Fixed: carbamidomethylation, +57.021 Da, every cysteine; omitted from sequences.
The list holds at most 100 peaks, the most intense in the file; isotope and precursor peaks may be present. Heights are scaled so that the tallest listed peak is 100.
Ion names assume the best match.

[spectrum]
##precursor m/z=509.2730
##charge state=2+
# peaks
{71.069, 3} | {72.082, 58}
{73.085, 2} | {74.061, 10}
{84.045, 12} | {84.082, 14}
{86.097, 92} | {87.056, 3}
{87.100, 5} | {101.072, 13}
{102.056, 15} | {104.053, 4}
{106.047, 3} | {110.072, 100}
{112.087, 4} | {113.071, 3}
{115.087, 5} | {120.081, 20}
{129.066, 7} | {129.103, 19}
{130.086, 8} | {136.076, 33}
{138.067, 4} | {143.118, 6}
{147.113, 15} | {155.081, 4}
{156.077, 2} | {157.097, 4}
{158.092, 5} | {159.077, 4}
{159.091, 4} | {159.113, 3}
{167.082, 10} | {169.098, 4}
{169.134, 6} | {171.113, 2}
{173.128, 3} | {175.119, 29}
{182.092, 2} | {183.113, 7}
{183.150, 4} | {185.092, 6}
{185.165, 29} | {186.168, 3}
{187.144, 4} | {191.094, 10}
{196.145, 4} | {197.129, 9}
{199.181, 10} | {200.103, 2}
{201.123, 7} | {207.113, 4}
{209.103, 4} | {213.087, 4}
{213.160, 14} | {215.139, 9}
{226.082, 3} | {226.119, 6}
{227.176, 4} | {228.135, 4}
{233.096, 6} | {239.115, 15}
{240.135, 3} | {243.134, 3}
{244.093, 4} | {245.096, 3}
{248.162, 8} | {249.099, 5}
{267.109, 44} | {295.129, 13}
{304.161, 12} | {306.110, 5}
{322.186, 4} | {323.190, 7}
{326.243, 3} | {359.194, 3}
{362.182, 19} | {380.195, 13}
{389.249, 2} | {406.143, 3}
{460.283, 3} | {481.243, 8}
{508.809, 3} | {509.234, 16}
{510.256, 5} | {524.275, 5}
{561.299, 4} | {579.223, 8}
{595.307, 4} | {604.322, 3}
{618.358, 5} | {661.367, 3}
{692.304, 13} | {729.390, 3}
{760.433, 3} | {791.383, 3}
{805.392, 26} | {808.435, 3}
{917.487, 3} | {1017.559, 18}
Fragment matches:
mz,ion
175.12,y1
304.16,y2
579.22,y4
692.30,y5
805.39,y6
213.16,b2
326.24,b3
158.09,y1-NH3
185.17,a2
72.08,immonium V
84.05,immonium E-H2O
86.10,immonium L/I
102.06,immonium E
112.09,immonium R-NH3
73.09,immonium V isotope
87.10,immonium L/I isotope
186.17,a2 isotope
Suggested sequence: VILICDER
Reliability: fairly confident, 95%
Chemical formula: C43H76N12O14S
Monoisotopic mass: 1016.5325 Da
Intensity explained: 33%
Cleavages seen: 5 of 7
From protein: Rhodocoxin reductase (thcD1, A0ABY3Z934)
Position in protein: 33-40
Neutral mass: 1016.531 Da

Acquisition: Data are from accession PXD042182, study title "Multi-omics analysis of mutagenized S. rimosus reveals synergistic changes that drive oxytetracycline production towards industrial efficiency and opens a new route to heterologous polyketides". The analysed material came from Streptomyces rimosus subsp. rimosus. Conditions of this sample: material: cells. Digestion enzyme: trypsin. Data acquired on Q Exactive HF. Fragment m/z values are singly charged equivalents where a charge could be assigned, and as recorded otherwise.